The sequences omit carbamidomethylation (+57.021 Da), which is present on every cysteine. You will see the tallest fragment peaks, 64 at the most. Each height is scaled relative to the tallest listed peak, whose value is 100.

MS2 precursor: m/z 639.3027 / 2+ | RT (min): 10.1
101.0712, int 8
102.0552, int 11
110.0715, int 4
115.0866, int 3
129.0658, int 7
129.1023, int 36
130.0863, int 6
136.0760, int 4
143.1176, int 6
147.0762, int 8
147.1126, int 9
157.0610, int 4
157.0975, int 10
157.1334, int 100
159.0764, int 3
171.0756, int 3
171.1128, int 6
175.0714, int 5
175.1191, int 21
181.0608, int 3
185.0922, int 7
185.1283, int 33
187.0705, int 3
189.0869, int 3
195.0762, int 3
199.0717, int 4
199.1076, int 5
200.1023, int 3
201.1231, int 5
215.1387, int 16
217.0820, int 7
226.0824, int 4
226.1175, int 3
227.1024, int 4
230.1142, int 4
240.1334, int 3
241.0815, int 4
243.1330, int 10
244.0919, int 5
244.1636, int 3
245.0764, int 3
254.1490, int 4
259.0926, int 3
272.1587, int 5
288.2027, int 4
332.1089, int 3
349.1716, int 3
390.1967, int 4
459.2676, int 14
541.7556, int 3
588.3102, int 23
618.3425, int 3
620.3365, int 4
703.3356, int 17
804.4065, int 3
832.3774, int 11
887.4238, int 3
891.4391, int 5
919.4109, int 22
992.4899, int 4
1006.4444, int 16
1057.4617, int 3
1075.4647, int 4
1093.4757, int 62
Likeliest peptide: AISSSEDEGNLR (confident, 99%)
Modified residues: none
Chemical formula: C50H84N16O23
Precursor mass error: +1.0 ppm
Bonds covered: 9 of 11
Protein match: Microtubule-actin cross-linking factor 1, isoforms 1/2/3/4/5 (MACF1, Q9UPN3)
Residues: 576-587
Organism: Homo sapiens
Order not fixed by the main ion series: A1-I2, G9-N10
Assigned peaks:
101.0712, int 8 <none>
102.0552, int 11 <immonium E>
110.0715, int 4 <none>
115.0866, int 3 <none>
129.0658, int 7 <none>
129.1023, int 36 <none>
130.0863, int 6 <none>
136.0760, int 4 <none>
143.1176, int 6 <none>
147.0762, int 8 <SS-CO internal>
147.1126, int 9 <none>
157.0610, int 4 <SS-H2O internal>
157.0975, int 10 <none>
157.1334, int 100 <a2+>
159.0764, int 3 <EG-CO internal>
171.0756, int 3 <none>
171.1128, int 6 <none>
175.0714, int 5 <SS internal>
175.1191, int 21 <y1+>
181.0608, int 3 <none>
185.0922, int 7 <none>
185.1283, int 33 <b2+>
187.0705, int 3 <EG internal>
189.0869, int 3 <SE-CO internal>
195.0762, int 3 <none>
199.0717, int 4 <SE-H2O internal>
199.1076, int 5 <none>
200.1023, int 3 <none>
201.1231, int 5 <IS internal>
215.1387, int 16 <none>
217.0820, int 7 <SE internal>
226.0824, int 4 <none>
226.1175, int 3 <none>
227.1024, int 4 <none>
230.1142, int 4 <none>
240.1334, int 3 <none>
241.0815, int 4 <none>
243.1330, int 10 <none>
244.0919, int 5 <none>
244.1636, int 3 <a3+>
245.0764, int 3 <ED internal>
254.1490, int 4 <b3-H2O+>
259.0926, int 3 <none>
272.1587, int 5 <b3+>
288.2027, int 4 <y2+>
332.1089, int 3 <SED internal>
349.1716, int 3 <none>
390.1967, int 4 <none>
459.2676, int 14 <y4+>
541.7556, int 3 <none>
588.3102, int 23 <y5+>
618.3425, int 3 <none>
620.3365, int 4 <none>
703.3356, int 17 <y6+>
804.4065, int 3 <none>
832.3774, int 11 <y7+>
887.4238, int 3 <none>
891.4391, int 5 <none>
919.4109, int 22 <y8+>
992.4899, int 4 <none>
1006.4444, int 16 <y9+>
1057.4617, int 3 <none>
1075.4647, int 4 <y10-H2O+>
1093.4757, int 62 <y10+>

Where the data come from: In terms of species, the sample is from Homo sapiens. Sample details: run type: fraction series; material: post-mortem brain tissue; clinical group: dementia; fraction: ERLIC fraction 11. MS/MS fragmentation: HCD.